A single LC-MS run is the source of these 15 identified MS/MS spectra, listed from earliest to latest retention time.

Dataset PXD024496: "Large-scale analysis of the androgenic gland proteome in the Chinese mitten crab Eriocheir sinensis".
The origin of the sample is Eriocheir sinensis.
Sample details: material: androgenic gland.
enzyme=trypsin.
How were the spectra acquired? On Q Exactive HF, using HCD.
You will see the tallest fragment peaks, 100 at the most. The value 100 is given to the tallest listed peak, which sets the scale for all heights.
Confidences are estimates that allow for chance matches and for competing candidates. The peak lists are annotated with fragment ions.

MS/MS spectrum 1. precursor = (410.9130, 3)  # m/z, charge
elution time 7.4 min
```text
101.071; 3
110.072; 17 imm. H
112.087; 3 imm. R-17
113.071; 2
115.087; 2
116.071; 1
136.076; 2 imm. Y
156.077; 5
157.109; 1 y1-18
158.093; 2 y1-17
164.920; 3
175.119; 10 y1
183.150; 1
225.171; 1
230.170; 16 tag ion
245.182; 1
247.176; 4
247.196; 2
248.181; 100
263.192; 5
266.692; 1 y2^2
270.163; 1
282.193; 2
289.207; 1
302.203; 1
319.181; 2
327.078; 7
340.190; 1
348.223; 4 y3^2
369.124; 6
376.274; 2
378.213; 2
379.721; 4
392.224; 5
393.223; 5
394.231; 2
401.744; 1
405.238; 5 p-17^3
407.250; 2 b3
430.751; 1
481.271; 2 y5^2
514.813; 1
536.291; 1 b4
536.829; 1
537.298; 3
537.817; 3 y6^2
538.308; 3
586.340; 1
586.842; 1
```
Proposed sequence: RIHEYK(tmt)R (very likely)
Cleavages seen: 6 of 6

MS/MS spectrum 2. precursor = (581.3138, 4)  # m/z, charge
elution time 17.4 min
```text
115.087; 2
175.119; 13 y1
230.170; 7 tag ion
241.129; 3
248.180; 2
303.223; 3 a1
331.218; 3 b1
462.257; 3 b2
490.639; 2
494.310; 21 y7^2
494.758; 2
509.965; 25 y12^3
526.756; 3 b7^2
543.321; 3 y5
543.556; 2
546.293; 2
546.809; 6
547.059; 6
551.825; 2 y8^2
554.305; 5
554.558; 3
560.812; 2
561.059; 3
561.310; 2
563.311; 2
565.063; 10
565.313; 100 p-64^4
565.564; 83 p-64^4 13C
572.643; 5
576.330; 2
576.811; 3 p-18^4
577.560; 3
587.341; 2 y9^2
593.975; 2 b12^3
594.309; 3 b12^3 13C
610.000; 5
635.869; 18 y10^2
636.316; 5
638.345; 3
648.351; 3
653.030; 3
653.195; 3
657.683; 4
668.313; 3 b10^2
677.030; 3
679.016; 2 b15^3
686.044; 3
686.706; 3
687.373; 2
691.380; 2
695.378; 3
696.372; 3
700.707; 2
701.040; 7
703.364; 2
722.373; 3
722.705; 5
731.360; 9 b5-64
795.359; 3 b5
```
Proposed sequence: (tmt)-TMM(ox)GETRPADSK(tmt)PGTIR (very likely); or (tmt)-TM(ox)MGETRPADSK(tmt)PGTIR (long shot)
The doubt is over which residue is modified.
Cleavages seen: 10 of 16

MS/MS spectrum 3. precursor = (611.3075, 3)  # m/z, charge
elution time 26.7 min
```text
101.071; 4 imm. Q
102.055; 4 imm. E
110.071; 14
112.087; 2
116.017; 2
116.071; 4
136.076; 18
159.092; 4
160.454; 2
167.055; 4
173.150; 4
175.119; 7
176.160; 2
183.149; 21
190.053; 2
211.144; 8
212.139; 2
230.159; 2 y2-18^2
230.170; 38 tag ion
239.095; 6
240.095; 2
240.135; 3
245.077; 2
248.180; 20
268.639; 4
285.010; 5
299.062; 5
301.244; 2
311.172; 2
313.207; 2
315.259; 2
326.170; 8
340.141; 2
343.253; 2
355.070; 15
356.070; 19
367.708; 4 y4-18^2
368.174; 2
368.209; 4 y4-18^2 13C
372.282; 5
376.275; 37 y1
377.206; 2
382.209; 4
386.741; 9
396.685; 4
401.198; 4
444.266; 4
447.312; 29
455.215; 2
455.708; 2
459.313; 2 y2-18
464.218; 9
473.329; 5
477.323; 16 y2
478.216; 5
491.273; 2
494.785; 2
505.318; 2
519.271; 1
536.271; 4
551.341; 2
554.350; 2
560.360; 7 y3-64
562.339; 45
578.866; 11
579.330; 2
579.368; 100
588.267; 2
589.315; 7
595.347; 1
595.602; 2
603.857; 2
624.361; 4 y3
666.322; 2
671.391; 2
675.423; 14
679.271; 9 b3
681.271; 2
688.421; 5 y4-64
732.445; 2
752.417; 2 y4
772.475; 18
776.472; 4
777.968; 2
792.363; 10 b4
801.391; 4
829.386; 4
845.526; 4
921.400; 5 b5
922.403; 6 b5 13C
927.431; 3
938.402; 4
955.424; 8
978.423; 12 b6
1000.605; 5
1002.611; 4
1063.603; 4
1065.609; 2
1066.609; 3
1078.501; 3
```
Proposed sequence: (tmt)-EC(cam)C(cam)LEGVQM(ox)TK(tmt) picked at isotope +3 (very likely)
Cleavages seen: 8 of 10

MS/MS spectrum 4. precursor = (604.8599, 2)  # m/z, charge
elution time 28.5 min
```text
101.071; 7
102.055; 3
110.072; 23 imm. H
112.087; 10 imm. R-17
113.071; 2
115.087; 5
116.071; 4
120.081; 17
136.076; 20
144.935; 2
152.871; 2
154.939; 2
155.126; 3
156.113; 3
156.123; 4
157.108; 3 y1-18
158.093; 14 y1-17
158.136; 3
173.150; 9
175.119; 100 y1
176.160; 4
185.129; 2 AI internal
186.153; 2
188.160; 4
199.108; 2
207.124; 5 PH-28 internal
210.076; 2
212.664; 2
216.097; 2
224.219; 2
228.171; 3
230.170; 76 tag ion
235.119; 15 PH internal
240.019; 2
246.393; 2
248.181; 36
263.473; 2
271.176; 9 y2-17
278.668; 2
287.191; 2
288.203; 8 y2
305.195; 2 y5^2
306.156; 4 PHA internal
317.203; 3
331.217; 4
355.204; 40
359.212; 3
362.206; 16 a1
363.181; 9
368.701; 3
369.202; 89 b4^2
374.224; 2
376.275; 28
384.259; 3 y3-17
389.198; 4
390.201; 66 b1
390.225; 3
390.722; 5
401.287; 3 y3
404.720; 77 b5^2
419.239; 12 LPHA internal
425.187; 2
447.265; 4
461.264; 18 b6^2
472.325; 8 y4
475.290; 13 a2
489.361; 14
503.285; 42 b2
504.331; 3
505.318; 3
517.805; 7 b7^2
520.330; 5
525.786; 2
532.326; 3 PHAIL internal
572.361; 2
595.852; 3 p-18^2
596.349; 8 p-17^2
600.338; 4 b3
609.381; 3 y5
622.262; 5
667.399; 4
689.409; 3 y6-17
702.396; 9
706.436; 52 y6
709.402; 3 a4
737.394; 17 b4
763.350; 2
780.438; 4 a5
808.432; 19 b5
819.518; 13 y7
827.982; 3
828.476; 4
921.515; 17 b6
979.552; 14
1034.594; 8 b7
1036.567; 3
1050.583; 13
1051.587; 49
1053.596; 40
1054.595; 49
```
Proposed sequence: (tmt)-C(cam)LPHAILR (near certain)
Cleavages seen: 7 of 7

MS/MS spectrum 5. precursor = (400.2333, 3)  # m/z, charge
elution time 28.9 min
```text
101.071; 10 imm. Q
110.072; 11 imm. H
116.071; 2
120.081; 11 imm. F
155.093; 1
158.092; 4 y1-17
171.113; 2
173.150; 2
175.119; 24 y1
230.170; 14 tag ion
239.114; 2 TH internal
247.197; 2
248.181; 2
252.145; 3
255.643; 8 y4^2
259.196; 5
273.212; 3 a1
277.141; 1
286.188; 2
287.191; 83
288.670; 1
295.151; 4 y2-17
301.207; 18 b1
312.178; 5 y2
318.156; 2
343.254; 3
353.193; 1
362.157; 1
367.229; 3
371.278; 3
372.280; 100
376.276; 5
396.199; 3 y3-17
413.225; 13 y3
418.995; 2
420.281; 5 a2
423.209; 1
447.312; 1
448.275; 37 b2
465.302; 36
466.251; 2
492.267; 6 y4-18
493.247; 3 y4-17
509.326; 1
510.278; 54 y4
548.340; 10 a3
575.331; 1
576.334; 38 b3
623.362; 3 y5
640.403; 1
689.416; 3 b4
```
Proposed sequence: (tmt)-AFQLPTHR (near certain)
Cleavages seen: 7 of 7

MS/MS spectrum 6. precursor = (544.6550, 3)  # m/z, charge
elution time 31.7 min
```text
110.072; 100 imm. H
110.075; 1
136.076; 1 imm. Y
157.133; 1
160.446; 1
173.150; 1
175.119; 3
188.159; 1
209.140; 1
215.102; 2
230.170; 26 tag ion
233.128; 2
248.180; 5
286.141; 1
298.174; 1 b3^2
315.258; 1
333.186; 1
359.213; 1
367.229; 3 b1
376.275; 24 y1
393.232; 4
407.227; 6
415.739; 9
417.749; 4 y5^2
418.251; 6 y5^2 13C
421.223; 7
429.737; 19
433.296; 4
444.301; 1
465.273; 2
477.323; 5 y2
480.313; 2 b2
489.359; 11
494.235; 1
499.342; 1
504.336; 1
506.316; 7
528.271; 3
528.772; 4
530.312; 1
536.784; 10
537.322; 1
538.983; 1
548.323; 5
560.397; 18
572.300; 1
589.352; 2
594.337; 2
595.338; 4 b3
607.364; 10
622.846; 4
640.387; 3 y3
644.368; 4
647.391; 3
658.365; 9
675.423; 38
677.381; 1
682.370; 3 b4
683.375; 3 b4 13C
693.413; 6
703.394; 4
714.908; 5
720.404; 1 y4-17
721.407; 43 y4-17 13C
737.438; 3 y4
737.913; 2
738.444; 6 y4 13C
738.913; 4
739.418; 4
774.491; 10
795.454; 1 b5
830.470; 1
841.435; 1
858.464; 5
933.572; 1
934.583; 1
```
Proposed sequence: (tmt)-HIDSLPPYTK(tmt) picked at isotope +3 (near certain)
Cleavages seen: 9 of 9

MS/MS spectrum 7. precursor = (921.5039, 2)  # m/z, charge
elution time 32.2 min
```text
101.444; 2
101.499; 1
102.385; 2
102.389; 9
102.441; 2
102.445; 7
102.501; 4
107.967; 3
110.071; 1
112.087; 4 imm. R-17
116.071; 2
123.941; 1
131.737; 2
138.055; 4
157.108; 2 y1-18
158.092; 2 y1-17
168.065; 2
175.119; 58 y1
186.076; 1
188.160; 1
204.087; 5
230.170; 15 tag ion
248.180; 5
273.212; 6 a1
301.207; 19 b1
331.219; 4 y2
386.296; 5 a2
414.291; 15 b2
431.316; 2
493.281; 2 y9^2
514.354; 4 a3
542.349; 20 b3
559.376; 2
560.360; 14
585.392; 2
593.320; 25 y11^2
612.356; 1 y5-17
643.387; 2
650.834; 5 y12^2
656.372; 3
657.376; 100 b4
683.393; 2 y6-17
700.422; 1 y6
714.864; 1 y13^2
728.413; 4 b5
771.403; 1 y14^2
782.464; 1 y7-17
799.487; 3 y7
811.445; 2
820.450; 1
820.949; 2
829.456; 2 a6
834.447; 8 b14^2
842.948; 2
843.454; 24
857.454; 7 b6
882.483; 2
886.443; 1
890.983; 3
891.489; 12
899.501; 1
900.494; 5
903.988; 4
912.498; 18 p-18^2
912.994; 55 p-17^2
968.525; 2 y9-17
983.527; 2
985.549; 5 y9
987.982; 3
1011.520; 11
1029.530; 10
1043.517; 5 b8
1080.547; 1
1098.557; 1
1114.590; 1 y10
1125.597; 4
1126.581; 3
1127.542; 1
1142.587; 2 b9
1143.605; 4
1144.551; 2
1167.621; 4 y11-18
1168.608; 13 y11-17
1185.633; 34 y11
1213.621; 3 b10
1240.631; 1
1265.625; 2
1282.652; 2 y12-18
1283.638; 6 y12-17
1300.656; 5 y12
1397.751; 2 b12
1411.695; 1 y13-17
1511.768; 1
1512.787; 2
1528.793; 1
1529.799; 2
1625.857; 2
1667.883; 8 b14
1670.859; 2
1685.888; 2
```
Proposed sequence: (tmt)-ALQN(deam)AEGEVAALNRR (near certain)
Cleavages seen: 12 of 14

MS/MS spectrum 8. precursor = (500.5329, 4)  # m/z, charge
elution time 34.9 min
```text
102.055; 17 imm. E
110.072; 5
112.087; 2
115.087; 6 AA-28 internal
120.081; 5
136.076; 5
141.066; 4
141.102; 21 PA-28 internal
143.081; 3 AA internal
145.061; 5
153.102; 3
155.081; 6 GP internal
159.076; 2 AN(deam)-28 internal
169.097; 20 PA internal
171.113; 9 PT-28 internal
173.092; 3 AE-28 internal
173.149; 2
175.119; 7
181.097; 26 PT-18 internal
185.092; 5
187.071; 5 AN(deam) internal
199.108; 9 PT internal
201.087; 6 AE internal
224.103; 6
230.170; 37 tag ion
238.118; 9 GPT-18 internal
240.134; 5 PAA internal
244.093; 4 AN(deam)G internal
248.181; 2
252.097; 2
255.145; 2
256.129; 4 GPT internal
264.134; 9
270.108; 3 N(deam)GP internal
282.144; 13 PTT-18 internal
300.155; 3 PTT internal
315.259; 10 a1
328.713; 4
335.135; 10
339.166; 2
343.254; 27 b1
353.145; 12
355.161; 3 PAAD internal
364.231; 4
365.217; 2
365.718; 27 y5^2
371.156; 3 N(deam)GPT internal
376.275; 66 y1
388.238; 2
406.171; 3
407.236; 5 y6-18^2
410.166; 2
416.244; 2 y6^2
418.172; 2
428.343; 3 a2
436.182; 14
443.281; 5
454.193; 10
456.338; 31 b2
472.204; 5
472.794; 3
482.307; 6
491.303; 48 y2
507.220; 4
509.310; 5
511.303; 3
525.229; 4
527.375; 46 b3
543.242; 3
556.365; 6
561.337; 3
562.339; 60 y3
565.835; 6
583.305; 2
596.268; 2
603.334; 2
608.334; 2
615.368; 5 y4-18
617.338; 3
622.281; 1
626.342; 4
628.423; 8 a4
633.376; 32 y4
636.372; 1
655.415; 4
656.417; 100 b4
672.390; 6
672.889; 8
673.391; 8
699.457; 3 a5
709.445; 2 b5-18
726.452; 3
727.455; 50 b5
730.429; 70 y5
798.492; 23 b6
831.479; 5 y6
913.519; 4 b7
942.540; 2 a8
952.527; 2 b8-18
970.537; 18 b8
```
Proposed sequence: (tmt)-IIAEAAN(deam)GPTTPAADK(tmt) (very likely)
Cleavages seen: 14 of 15

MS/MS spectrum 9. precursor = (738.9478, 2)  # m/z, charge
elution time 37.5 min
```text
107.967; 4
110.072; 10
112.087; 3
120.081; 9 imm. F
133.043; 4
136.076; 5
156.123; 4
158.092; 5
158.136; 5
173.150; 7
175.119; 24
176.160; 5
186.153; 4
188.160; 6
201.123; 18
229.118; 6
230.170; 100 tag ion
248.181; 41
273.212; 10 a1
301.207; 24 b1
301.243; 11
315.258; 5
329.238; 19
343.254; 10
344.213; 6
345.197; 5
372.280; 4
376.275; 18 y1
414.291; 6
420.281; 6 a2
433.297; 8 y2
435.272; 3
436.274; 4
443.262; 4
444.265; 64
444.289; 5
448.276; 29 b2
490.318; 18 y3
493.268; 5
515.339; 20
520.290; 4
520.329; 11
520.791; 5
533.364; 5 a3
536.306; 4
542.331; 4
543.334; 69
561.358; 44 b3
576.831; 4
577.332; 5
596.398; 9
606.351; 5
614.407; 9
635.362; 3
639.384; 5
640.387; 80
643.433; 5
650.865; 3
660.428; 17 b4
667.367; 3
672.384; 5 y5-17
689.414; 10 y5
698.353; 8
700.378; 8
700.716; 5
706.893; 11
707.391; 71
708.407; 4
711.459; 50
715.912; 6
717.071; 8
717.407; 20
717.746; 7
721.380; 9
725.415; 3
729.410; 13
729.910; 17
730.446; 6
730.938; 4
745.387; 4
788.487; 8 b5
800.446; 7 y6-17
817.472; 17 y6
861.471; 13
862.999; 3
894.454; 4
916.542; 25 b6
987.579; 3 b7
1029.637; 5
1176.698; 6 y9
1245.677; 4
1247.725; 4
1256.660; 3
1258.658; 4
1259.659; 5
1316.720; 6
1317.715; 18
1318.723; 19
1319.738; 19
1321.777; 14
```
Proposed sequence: (tmt)-AFLVQQAGGK(tmt) (near certain)
Cleavages seen: 9 of 9

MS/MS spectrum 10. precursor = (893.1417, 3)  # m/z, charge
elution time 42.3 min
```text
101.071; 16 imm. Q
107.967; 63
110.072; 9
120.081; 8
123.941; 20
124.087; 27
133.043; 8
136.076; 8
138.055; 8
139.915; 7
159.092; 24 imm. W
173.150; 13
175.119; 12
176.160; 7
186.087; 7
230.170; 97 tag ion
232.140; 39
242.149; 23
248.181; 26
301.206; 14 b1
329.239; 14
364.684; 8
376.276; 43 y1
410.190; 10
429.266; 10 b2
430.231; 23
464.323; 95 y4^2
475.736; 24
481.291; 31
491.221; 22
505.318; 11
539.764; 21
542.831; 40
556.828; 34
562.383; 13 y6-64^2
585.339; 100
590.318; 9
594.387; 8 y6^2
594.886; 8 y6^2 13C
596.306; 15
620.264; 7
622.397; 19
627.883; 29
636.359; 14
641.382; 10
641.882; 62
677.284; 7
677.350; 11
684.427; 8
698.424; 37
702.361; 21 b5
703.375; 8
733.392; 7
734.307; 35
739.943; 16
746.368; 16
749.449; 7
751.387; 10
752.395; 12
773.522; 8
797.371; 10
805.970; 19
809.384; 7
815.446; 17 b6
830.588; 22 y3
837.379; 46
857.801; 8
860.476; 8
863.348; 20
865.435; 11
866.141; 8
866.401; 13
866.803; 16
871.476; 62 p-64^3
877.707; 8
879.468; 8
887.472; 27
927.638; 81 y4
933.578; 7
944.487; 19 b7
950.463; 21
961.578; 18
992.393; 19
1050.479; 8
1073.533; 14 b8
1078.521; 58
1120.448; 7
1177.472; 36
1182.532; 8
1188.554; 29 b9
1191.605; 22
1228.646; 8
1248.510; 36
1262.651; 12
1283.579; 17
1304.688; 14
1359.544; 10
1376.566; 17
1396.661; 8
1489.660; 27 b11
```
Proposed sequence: (tmt)-AQSGELEEDWDM(ox)LPPK(tmt)K(tmt) picked at isotope +1 (near certain)
Cleavages seen: 11 of 16

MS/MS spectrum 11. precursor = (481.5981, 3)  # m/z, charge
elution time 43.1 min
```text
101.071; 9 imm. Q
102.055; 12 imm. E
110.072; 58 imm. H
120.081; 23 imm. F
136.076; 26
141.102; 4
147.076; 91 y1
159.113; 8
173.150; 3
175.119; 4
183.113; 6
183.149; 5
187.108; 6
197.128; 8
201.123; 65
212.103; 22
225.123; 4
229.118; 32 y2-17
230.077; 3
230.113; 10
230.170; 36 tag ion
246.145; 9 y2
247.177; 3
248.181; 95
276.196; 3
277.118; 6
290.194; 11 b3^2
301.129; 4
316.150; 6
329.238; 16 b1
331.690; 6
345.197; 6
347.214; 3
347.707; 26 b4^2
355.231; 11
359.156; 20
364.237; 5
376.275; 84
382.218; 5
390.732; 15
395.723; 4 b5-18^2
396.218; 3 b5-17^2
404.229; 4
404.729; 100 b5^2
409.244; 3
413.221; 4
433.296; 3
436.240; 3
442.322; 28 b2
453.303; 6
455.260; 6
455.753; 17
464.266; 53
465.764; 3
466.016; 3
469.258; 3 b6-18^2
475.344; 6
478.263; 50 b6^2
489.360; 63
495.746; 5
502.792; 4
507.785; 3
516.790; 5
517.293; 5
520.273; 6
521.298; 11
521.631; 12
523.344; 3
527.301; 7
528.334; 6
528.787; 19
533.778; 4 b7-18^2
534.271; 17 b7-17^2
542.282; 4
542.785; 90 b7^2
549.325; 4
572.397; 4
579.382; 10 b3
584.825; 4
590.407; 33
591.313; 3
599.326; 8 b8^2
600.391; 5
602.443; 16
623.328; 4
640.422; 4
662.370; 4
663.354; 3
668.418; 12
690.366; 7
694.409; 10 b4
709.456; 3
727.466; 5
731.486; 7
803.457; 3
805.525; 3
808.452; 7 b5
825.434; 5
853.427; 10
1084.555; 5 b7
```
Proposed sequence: (tmt)-VLHDNFEIVQ (near certain)
Cleavages seen: 9 of 9

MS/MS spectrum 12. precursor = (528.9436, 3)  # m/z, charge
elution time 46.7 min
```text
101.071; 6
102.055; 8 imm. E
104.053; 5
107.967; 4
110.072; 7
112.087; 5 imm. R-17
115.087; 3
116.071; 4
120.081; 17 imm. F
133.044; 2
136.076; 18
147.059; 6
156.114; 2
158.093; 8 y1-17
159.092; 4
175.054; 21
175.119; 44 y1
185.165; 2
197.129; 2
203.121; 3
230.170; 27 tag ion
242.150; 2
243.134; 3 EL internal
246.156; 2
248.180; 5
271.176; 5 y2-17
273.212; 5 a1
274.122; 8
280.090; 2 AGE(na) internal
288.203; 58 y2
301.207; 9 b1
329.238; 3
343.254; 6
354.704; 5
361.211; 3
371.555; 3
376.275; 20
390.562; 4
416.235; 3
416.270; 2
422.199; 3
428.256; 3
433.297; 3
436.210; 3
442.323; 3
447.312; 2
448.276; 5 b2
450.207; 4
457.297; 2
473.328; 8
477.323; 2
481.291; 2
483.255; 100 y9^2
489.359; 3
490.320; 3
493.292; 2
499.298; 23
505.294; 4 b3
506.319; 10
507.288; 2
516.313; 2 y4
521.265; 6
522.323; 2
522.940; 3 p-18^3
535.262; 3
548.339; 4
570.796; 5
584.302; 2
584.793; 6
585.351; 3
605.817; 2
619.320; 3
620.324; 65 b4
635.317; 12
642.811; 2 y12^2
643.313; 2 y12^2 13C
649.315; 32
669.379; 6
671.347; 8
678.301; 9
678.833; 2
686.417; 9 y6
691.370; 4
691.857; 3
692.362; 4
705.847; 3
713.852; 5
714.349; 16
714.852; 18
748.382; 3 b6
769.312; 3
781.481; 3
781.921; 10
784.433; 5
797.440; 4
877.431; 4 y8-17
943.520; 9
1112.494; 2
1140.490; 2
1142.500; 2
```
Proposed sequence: (tmt)-AFGDAGEGLVELR with a sodium ion in place of a proton (+21.982 Da); the site is not settled (very likely)

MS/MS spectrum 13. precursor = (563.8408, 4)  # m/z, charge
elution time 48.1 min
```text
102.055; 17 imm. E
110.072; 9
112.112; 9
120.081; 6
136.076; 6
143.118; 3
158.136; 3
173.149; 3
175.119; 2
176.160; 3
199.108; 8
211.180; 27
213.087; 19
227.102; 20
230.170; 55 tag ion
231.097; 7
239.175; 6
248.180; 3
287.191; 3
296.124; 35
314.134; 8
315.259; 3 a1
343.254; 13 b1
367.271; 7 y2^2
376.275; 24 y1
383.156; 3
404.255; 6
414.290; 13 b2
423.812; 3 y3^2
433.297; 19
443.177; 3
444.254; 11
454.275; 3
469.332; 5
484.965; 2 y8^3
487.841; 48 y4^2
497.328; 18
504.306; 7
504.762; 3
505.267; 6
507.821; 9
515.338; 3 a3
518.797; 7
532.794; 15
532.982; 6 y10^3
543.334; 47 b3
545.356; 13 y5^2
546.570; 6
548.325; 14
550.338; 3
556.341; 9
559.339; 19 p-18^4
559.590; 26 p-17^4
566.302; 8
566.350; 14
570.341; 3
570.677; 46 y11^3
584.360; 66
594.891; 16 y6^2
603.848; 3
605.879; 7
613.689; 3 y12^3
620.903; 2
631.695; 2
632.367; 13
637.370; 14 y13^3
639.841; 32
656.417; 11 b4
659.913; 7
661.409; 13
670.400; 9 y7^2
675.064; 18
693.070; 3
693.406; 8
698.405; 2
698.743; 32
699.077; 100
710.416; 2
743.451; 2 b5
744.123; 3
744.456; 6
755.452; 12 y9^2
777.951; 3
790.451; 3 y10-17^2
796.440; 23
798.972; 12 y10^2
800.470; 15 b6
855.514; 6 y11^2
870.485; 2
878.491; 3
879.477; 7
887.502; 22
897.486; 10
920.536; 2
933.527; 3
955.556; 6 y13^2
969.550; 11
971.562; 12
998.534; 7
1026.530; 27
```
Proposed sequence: (tmt)-LAELSGIEVDQIK(tmt)K(tmt) and a sodium ion in place of a proton (+21.982 Da), position not fixed by the fragments (very likely)

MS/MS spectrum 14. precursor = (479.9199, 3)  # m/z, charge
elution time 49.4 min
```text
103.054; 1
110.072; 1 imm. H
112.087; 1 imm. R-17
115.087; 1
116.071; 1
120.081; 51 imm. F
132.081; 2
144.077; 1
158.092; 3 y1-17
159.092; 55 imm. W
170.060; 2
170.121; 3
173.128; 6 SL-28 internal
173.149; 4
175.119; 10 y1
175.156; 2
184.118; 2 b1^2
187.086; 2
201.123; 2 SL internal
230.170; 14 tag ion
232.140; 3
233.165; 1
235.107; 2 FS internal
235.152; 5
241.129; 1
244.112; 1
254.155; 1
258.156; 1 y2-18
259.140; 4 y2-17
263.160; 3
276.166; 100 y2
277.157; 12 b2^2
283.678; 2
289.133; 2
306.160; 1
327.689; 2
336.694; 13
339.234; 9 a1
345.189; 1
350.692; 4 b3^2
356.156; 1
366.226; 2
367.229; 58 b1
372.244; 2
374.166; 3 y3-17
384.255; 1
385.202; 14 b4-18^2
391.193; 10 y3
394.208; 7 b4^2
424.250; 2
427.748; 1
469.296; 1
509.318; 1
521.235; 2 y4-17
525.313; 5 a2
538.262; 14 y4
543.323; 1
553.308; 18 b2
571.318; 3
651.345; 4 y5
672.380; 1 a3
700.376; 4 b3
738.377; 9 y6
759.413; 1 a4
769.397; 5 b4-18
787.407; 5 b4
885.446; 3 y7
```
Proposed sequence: (tmt)-HWFSLFN(deam)TR (near certain)
Cleavages seen: 8 of 8

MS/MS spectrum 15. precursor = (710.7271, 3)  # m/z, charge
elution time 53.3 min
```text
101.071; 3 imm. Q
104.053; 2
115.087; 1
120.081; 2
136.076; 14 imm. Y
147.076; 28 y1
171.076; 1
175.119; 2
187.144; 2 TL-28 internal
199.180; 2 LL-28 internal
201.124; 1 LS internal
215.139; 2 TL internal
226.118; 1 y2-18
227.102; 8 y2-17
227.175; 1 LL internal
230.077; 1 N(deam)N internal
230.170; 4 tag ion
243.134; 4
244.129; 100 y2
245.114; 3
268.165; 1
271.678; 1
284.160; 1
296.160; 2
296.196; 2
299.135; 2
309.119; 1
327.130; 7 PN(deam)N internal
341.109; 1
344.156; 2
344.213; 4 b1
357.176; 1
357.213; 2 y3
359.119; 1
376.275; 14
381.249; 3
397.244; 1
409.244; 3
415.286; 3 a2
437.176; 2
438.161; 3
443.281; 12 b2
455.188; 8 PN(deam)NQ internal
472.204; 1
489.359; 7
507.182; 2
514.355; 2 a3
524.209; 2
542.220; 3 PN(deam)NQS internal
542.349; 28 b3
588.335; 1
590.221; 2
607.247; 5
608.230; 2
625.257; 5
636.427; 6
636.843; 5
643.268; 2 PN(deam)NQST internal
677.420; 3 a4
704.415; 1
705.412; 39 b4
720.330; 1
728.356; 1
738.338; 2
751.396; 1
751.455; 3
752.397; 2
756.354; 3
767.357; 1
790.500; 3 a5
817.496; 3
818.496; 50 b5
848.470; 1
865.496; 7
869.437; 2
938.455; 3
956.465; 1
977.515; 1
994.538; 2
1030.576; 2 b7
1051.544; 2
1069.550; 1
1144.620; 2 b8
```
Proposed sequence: (tmt)-NVVYLPN(deam)NQSTLLSLPQ (very likely)
Cleavages seen: 10 of 16